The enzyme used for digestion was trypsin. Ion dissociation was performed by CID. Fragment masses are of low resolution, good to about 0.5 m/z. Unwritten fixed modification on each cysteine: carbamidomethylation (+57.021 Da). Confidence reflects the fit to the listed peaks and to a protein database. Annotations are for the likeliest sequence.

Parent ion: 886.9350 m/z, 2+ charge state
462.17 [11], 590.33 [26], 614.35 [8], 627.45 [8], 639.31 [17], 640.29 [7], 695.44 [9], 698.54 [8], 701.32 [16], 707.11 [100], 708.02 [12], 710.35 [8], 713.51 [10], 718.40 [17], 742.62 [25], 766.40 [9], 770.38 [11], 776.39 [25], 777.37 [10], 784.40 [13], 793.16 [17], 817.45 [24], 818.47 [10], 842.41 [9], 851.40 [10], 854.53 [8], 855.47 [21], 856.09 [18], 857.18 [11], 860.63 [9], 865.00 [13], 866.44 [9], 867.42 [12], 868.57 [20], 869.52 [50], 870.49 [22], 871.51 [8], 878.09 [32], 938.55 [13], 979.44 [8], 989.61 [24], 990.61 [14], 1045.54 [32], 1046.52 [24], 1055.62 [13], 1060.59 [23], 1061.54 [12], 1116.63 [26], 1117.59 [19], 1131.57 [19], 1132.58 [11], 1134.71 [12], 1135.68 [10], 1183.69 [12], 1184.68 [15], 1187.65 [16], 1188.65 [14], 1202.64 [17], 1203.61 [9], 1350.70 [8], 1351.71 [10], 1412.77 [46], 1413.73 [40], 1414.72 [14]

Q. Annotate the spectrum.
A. 776.39 y6+, 1045.54 y9+ +GVI, 1116.63 y10+ +A, 1187.65 y11+ +A, 1412.77 y13+ +PQ, 707.11 y13++, 742.62 y14++ +A, 793.16 y15++ +T, 1134.71 b12+, 1350.70 b14+ +TD, 710.35 b8-H2O+, 866.44 b10-H2O+, 867.42 b10-NH3+, 979.44 b11-H2O+, 639.31 y5+ or b7-H2O+, 878.09 precursor-H2O++, 777.37 y6+ isotope, 1046.52 y9+ isotope, 1135.68 b12+ isotope, 1188.65 y11+ isotope, 1413.73 y13+ isotope

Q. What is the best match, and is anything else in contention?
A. GMTAPQAAGVIHTDFEK (99%)

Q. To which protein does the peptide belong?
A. Obg-like ATPase 1 (CHLRE_13g562150v5, A0A2K3CYZ7), residues 338 to 354.